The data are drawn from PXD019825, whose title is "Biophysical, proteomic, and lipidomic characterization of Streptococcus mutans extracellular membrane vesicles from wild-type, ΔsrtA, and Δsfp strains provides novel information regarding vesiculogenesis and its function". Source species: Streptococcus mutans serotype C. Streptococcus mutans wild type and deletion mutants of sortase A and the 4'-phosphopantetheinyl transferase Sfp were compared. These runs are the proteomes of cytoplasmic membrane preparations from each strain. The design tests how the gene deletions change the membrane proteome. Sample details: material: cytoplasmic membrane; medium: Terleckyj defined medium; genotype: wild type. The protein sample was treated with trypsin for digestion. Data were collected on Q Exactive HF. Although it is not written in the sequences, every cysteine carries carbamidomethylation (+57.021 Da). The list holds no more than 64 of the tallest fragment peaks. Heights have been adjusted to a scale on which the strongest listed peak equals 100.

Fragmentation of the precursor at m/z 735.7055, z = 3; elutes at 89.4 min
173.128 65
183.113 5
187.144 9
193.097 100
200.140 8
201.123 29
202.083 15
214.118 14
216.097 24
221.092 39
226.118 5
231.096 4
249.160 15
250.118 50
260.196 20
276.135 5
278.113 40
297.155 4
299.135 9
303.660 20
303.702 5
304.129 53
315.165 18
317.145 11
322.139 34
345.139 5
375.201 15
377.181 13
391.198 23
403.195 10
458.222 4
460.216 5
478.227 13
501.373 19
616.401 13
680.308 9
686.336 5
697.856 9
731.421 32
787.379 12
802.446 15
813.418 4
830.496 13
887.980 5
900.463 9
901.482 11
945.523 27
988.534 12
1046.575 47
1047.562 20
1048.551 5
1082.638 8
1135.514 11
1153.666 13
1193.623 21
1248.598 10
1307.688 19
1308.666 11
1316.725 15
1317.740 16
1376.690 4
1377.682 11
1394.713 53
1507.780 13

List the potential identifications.
- GYTVNYISNFTDVDDKIIK (confidence 0.99)

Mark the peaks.
260.196: y2; 187.144: y3++; 501.373: y4; 616.401: y5; 731.421: y6; 830.496: y7; 945.523: y8; 1046.575: y9; 1193.623: y10; 1307.688: y11; 1394.713: y12; 697.856: y12++; 1507.780: y13; 221.092: b2; 322.139: b3; 1376.690: y12-H2O; 1377.682: y12-NH3; 304.129: b3-H2O; 403.195: b4-H2O; 680.308: b6-H2O; 193.097: a2; 173.128: internal-TV-CO; 183.113: internal-TV-H2O; 201.123: internal-TV; 202.083: internal-SN; 214.118: internal-VN; 250.118: internal-NY-CO; 278.113: internal-NY; 297.155: internal-TVN-H2O; 315.165: internal-TVN; 377.181: internal-VNY; 391.198: internal-NYI; 458.222: internal-VDDK; 478.227: internal-YTVN

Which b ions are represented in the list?
b2 and b3.